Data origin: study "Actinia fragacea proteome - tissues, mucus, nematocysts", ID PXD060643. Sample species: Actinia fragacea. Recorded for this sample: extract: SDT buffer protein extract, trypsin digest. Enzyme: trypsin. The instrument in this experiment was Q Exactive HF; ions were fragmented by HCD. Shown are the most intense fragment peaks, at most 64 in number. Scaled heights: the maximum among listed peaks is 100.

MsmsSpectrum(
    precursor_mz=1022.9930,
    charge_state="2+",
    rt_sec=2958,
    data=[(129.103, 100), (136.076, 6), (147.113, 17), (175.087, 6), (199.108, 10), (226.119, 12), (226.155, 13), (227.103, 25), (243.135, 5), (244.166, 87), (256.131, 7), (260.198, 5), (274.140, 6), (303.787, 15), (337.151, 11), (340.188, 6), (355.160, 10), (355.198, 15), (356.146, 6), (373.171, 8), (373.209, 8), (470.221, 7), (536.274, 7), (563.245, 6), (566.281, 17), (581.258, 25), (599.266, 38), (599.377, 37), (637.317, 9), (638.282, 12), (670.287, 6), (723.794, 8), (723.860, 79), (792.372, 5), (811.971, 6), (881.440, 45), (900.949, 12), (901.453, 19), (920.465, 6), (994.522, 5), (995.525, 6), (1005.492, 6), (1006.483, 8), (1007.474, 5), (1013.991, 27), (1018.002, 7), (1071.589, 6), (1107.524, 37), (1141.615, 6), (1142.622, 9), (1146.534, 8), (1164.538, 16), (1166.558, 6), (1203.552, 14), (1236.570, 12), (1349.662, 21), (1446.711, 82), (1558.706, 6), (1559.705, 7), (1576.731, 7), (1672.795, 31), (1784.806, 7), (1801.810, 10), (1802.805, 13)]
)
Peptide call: EDKPEPPEEIPFTYEPK (confidence 0.99)
Modified residues: none
Theoretical neutral mass: 2043.9677 Da
Explained intensity: 72%
Cleavages seen: 12 of 16
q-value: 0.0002
Order taken from the database: E1-D2, P7-E9, P11-F12
Annotated peaks:
  129.103 y1-H2O
  136.076 imm(Y)
  147.113 y1
  199.108 internal PE-CO
  226.155 y2-H2O
  227.103 internal PE
  243.135 internal EI
  244.166 y2
  340.188 internal EIP
  355.160 b3-H2O
  355.198 y3-H2O
  356.146 b3-NH3
  373.171 b3
  373.209 y3
  470.221 b4
  536.274 y4
  566.281 internal PPEEI
  581.258 b5-H2O
  599.266 b5
  637.317 y5
  638.282 internal PFTYE
  723.860 y12++
  881.440 y7
  900.949 y15++
  901.453 y15++ isotope
  994.522 y8
  995.525 y8 isotope
  1013.991 prec-H2O++
  1146.534 b10-H2O
  1164.538 b10
  1349.662 y11
  1446.711 y12
  1784.806 b15-NH3
  1801.810 b15
  1802.805 b15 isotope